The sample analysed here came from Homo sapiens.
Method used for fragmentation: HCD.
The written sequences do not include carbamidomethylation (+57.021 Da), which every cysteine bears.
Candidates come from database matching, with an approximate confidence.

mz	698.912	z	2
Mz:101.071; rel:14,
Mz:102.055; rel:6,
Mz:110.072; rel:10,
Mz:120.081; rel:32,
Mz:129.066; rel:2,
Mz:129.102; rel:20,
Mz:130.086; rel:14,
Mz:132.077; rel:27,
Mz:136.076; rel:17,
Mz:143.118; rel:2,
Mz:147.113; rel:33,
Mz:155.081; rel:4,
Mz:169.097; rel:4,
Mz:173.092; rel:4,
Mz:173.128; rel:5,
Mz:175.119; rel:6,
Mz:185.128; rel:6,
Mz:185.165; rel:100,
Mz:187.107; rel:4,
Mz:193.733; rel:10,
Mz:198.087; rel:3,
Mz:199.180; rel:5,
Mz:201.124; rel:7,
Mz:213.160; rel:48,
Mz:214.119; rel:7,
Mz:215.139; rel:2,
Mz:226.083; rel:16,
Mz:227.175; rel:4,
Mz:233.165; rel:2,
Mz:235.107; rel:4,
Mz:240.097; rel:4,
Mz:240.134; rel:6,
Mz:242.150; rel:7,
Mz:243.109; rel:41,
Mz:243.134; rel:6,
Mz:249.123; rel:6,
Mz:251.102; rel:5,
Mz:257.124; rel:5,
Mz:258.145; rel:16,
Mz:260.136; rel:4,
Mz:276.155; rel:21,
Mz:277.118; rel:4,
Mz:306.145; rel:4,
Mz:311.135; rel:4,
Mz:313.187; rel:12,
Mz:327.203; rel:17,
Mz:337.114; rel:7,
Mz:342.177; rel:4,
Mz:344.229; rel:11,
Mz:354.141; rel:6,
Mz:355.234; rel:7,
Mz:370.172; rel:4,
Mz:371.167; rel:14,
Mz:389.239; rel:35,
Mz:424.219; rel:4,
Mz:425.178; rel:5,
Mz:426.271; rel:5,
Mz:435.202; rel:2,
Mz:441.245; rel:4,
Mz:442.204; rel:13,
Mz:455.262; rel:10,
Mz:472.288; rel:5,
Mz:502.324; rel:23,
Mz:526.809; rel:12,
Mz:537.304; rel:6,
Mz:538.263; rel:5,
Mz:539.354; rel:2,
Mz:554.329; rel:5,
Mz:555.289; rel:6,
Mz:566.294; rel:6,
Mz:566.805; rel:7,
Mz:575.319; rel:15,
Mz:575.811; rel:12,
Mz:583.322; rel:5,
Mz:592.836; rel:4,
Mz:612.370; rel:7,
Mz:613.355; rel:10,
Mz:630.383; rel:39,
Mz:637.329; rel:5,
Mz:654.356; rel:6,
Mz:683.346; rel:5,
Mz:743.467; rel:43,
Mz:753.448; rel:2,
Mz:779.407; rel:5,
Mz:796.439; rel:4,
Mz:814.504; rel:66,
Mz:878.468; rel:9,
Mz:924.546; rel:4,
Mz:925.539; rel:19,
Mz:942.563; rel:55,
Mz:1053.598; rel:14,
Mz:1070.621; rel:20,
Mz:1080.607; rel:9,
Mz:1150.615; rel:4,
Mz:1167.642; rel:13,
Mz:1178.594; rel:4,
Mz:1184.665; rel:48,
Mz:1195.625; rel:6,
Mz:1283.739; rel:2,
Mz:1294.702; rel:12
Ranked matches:
1. LVNQQAIQILEK - 0.99
Matched intensity: 72%; Backbone bonds with an ion: 11 of 11; Protein: Guanylate-binding protein 6 (GBP6, Q6ZN66); Position in protein: 22-33; Taxon: Homo sapiens; Order not shown by the fragments: none
Explained peaks: a2 = 185.17 | y7 = 814.50 | y8 = 942.56 | y10 = 1184.67 | b2 = 213.16 | y6 = 743.47 | internal NQ = 243.11 | y5 = 630.38 | y3 = 389.24 | y1 = 147.11 | y4 = 502.32 | y2 = 276.16 | y9 = 1070.62 | y1-18 = 129.10 | y8-17 = 925.54 | b3 = 327.20 | y2-18 = 258.15 | y9-17 = 1053.60 | y1-17 = 130.09 | Imm-Q = 101.07 | internal NQQ = 371.17 | internal NQQA = 442.20 | y10-17 = 1167.64 | internal QAI = 313.19 | y9-18(2+) = 526.81 | b4 = 455.26 | y5-17 = 613.36 | b8-17 = 878.47 | internal VN = 214.12 | y5-18 = 612.37 | internal IQI = 355.23 | internal IQ = 242.15 | b6 = 654.36 | Imm-E = 102.06 | internal AI = 185.13 | internal LE = 243.13 | b5-17 = 566.29 | b5 = 583.32 | internal IL-28 = 199.18 | internal AIQI = 426.27 | internal QQ = 257.12 | b6-17 = 637.33 | internal IL = 227.18 | internal QQAI = 441.25 | y10(2+) = 592.84 | y8-18 = 924.55 | internal VNQ = 342.18 | internal LE-28 = 215.14 | y11 = 1283.74